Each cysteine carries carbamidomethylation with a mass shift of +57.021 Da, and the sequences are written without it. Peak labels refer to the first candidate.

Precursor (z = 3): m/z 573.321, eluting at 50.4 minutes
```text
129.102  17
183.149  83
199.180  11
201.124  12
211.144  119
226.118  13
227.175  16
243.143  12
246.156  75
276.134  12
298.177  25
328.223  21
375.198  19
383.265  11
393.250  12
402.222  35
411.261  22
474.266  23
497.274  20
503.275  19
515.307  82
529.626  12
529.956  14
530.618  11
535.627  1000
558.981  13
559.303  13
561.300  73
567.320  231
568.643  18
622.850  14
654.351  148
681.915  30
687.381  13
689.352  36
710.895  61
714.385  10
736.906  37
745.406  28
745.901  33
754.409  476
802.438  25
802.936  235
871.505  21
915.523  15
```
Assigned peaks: {"246.156": "y2", "375.198": "y3", "474.266": "y4", "561.300": "y5", "402.222": "y7++", "515.307": "y9++", "654.351": "y11++", "710.895": "y12++", "754.409": "y13++", "503.275": "y13+++", "802.936": "y14++", "535.627": "y14+++", "211.144": "b2", "298.177": "b3", "411.261": "b4", "689.352": "b6", "802.438": "b7", "915.523": "b8", "622.850": "b11++", "736.906": "b13++", "745.406": "y13-H2O++", "745.901": "y13-NH3++", "393.250": "b4-H2O", "183.149": "a2", "383.265": "a4", "567.320": "precursor-H2O+++", "199.180": "LI-CO internal", "201.124": "SL internal", "227.175": "LI internal", "243.143": "NK internal"}
Top hit: LPSLYDLINKSVEAR [0.99]
Theoretical neutral mass: 1716.9410 Da
Bond coverage: 11 of 14
Measured neutral mass: 1716.941 Da

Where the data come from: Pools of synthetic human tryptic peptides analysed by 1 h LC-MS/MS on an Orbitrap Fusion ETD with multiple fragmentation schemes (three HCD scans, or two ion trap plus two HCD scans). Conditions of this sample: run type: standard. Dissociation method: HCD. The peptides are synthetic standards.